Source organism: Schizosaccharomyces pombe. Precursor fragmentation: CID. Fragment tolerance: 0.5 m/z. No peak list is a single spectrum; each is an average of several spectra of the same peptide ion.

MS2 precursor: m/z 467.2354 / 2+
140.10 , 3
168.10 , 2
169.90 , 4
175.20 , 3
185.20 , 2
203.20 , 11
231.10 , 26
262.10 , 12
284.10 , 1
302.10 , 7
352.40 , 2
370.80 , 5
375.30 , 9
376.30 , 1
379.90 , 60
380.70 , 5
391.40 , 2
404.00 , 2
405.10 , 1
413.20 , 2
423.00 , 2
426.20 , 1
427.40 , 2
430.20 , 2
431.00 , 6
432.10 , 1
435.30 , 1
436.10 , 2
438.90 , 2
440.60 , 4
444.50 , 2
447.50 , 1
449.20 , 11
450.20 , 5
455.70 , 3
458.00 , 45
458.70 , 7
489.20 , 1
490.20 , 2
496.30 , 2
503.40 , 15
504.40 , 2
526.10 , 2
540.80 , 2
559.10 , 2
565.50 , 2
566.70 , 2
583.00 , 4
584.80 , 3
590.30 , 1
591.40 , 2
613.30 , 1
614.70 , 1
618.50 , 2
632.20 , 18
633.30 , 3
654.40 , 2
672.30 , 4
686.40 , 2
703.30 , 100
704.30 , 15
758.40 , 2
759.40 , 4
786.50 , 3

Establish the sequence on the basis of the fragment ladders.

Precursor neutral mass is 932.456 Da (m/z 467.2354, charge state 2+).

y series, read from the C-terminus, beginning at water plus a proton (19.018):
y1 175.20: +156.18 = R
y2 262.10: +86.90 = S
y3 375.30: +113.20 = L/I
y4 503.40: +128.10 = K/Q
y5 632.20: +128.80 = E
y6 703.30: +71.10 = A
Gap between the last y ion and the whole peptide (MH+): 230.16 = perhaps D + D, or E + T, or M + V (order unknown)

From the N-terminus, the b series, with one proton (1.007) as its origin:
b2 231.10: +230.09 = perhaps D + D, or E + T, or M + V (order unknown)
b3 302.10: +71.00 = A
b4 431.00: +128.90 = E
b5 559.10: +128.10 = K/Q
b6 672.30: +113.20 = L/I
b7 759.40: +87.10 = S
From the last b ion up to MH+ less water: 156.05 = R

Partial sequence: (230.09 Da)AE(K/Q)LSR. Any L could be I.

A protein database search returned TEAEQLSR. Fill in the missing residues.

230.09 = TE (calculated 230.090)
Whole peptide: calculated 932.456 Da, measured 932.456.

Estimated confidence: 99%
What each peak is: 175.20 -> y1, 203.20 -> a2, 231.10 -> b2, 262.10 -> y2, 302.10 -> b3, 375.30 -> y3, 376.30 -> y3 13C, 413.20 -> b4-H2O, 431.00 -> b4, 432.10 -> b4 13C, 458.00 -> parent-H2O^2+, 503.40 -> y4, 504.40 -> y4 13C, 559.10 -> b5, 632.20 -> y5, 633.30 -> y5 13C, 672.30 -> b6, 703.30 -> y6, 704.30 -> y6 13C, 759.40 -> b7